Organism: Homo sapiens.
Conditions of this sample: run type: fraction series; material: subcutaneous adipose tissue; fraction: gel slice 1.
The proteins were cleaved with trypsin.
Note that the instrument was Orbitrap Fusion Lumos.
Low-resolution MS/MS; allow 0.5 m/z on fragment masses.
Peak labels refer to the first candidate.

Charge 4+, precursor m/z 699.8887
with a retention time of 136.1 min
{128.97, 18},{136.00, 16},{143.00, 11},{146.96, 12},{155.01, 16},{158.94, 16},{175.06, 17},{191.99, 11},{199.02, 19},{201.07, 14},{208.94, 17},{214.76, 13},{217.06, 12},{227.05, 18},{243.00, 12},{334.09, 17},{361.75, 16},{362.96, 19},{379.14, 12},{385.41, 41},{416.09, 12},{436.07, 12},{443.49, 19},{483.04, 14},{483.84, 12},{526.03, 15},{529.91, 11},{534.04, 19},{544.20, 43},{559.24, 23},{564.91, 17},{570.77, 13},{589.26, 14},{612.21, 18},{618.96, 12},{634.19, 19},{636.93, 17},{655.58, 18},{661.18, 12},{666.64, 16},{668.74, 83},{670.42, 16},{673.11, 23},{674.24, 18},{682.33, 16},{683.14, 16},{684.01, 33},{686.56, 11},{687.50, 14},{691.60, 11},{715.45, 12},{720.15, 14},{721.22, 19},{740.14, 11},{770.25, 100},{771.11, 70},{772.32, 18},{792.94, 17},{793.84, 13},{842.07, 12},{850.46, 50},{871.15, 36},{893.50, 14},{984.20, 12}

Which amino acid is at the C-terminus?
Arginine, i.e. R.

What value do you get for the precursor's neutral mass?
Result 2795.526 Da; calc: (m/z − 1.00728) × 4.

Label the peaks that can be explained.
y(1) 175.06, y(3) 416.09, y(5) 544.20, b(10)^2 570.77, b(5) 612.21, y(6) 673.11, b(12)^2 684.01, b(6) 740.14, y(7) 770.25, b(15)^2 850.46, y(8) 871.15

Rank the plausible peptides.
LRDINKVADDLLFEGLLTPEGAQIR (99%)

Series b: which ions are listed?
b5, b6, b10, b12 and b15.